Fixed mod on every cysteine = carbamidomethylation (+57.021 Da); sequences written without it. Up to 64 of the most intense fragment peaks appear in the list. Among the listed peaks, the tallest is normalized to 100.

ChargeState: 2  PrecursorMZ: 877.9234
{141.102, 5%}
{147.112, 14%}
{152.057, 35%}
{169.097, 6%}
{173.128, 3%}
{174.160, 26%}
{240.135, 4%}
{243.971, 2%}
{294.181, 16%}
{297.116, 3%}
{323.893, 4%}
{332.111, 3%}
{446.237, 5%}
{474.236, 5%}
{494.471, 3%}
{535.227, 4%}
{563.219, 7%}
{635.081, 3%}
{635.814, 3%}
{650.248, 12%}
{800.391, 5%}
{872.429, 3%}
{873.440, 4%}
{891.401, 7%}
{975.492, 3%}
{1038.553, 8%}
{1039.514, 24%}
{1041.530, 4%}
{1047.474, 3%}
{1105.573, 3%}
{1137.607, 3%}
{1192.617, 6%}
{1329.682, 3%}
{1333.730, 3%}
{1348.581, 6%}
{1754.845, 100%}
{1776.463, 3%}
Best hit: (pyro)-QNAEHSLQGVGDEIFK, 99%
PTMs: cyclisation to pyroglutamate on the N-terminus; Chemical formula: C76H115N21O27; Error: +2.9 ppm; Backbone bonds with an ion: 9 of 15; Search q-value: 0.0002; Protein match: Structural maintenance of chromosomes protein 3 (smc-3, B2FDA8); Taxon: Caenorhabditis elegans; Order taken from the database: Q1-A3, L7-Q8, G9-V10, G11-E13
Labelled peaks:
y(1): 147.112
y(2): 294.181
y(10): 1105.573
y(11): 1192.617
y(12): 1329.682
b(3): 297.116
b(5): 563.219
b(6): 650.248
b(8): 891.401
b(10): 1047.474
b(13): 1348.581
y(9)-NH3: 975.492
a(5): 535.227

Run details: The specimen is from Caenorhabditis elegans. Experimental condition: material: whole worm lysate, RNA bait pulldown; time: gravid adult; medium: NGM plates with E. coli HB101. Proteolysis was carried out with trypsin. Spectra from Q Exactive. Processing: isotope clusters collapsed and converted to charge 1; other peaks left as measured.